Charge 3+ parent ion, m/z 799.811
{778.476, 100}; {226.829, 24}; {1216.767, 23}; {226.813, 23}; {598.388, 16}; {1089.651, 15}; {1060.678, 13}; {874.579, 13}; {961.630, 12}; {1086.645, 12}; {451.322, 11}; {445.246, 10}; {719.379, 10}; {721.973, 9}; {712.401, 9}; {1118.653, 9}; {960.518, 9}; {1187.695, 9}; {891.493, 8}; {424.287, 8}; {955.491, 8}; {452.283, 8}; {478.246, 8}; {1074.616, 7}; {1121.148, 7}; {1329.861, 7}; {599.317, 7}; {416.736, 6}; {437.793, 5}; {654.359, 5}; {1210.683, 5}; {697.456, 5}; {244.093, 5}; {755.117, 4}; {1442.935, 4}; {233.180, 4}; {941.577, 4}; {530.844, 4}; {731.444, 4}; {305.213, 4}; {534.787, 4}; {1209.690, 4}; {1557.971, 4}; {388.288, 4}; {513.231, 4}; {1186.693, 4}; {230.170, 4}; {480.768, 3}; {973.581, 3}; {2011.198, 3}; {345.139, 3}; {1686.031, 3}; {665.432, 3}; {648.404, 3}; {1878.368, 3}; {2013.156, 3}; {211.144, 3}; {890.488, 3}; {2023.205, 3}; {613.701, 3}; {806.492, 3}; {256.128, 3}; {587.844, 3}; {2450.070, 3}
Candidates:
  (tmtpro)-FM(ox)LQDLLGVVSPGLK(tmtpro)R	99%
Formula: C97[13C]14H187N23[15N]4O28S; Cleavages seen: 10 of 15
Fragment ions: [(305.213, "intact tag"), (424.287, "a1"), (437.793, "y5++"), (452.283, "b1"), (530.844, "y7++"), (599.317, "b2"), (648.404, "b3-CH4SO"), (665.432, "y10++"), (712.401, "b3"), (721.973, "y11++"), (778.476, "prec-CH4SO+++"), (874.579, "y5"), (891.493, "b5-CH4SO"), (941.577, "y15-CH4SO++"), (955.491, "b5"), (961.630, "y6"), (973.581, "y15++"), (1060.678, "y7"), (1216.767, "y9"), (1329.861, "y10"), (1442.935, "y11"), (1557.971, "y12"), (1686.031, "y13")]

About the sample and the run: Proteolytic enzyme: trypsin. Mass spectrometer used: Orbitrap Fusion Lumos.